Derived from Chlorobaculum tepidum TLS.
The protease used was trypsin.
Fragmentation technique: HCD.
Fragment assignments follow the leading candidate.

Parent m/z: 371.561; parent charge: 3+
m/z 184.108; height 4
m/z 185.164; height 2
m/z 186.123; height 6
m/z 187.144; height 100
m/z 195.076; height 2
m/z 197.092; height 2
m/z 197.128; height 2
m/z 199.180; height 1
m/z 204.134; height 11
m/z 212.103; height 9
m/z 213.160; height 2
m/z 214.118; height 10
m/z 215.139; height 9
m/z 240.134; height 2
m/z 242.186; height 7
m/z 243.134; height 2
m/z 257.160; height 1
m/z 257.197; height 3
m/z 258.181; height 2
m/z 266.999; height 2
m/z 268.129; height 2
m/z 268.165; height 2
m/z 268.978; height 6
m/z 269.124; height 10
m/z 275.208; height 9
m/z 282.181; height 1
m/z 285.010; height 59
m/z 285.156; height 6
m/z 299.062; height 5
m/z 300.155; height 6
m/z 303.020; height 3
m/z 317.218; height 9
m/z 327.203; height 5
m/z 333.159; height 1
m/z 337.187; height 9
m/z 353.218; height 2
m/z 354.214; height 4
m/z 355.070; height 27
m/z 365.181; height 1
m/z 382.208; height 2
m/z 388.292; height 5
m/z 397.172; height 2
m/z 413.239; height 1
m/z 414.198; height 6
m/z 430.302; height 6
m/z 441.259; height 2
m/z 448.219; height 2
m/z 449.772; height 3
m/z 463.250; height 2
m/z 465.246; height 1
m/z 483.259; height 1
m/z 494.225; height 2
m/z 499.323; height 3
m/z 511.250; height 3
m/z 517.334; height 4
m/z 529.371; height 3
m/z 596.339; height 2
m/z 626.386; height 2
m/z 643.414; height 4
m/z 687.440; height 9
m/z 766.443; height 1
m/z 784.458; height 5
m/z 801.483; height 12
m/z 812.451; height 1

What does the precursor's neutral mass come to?
Mass (neutral) 1111.661 Da, computed as (m/z − 1.00728) × 3.

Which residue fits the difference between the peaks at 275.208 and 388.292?
A residue mass of 113.084, that of leucine or isoleucine (L/I), matches the observed gap of 113.084.

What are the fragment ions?
275.208 [y2 +KK], 388.292 [y3 +L], 517.334 [y4 +E], 687.440 [y6 +GL], 801.483 [y7 +N], 449.772 [y8^2 +P], 215.139 [b2 +TL], 483.259 [b5 +PNG], 596.339 [b6 +L], 257.197 [y2-H2O], 258.181 [y2-NH3], 499.323 [y4-H2O], 784.458 [y7-NH3], 441.259 [y8-NH3^2], 197.128 [b2-H2O], 465.246 [b5-H2O], 187.144 [a2], 269.124 [internal PNG], 285.156 [internal NGL], 300.155 [internal GLE], 382.208 [internal LPNG], 413.239 [internal GLEL], 414.198 [internal NGLE], 511.250 [internal PNGLE]

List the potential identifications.
TLPNGLELKK
Certainty: almost certain, 99%
Probably co-isolated: VNVLLGK, charge 2, m/z 371.74; its peaks: 204.134 [y2], 214.118 [b2], 317.218 [y3], 430.302 [y4], 529.371 [y5], 643.414 [y6]